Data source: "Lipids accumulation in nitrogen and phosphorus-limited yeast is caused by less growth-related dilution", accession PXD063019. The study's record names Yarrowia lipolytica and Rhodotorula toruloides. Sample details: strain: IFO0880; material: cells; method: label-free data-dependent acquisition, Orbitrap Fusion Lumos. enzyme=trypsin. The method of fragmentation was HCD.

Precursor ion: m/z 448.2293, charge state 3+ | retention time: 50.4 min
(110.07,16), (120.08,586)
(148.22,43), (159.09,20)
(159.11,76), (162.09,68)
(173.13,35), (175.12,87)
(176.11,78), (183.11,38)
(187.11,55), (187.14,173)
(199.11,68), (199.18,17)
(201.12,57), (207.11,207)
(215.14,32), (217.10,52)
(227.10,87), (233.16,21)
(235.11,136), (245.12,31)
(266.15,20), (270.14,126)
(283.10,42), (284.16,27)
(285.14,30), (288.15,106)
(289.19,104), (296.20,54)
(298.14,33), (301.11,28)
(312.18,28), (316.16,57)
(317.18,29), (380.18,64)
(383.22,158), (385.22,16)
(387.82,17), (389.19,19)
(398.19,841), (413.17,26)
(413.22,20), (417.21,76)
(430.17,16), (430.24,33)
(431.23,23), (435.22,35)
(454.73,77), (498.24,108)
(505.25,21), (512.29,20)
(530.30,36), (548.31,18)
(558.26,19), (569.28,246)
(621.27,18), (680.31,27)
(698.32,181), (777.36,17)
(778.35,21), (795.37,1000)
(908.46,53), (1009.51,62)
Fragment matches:
795.37	y_7+
398.19	y_7++
120.08	immonium F
569.28	y_5+
207.11	a_2+
698.32	y_6+
187.14	int. TI-CO
383.22	y_3+
235.11	b_2+
270.14	int. SVT-H2O
498.24	y_4+
288.15	int. SVT
175.12	y_1+
227.10	int. PE
454.73	y_8++
159.11	int. SV-CO
417.21	b_4-H2O+
199.11	int. PE-CO
1009.51	y_9+
316.16	b_3-H2O+
201.12	int. VT
187.11	int. SV
908.46	y_8+
217.10	b_2-H2O+
183.11	int. VT-H2O
530.30	b_5-H2O+
173.13	int. VT-CO
435.22	b_4+
298.14	int. PEA
215.14	int. TI
285.14	y_5++
312.18	y_2+
680.31	y_6-H2O+
413.17	int. PEAD
778.35	y_7-NH3+
505.25	y_9++
389.19	y_7-H2O++
548.31	b_5+
777.36	y_7-H2O+
110.07	immonium H
Suggested sequence: FSVTIPEADAHR (99%)
Mods: none
Molecular formula: C59H91N17O19
Calculated monoisotopic mass: 1341.6677 Da
Precursor mass error: -1.2 ppm
Precursor neutral mass: 1341.666 Da
Order not fixed by the main ion series: F1-S2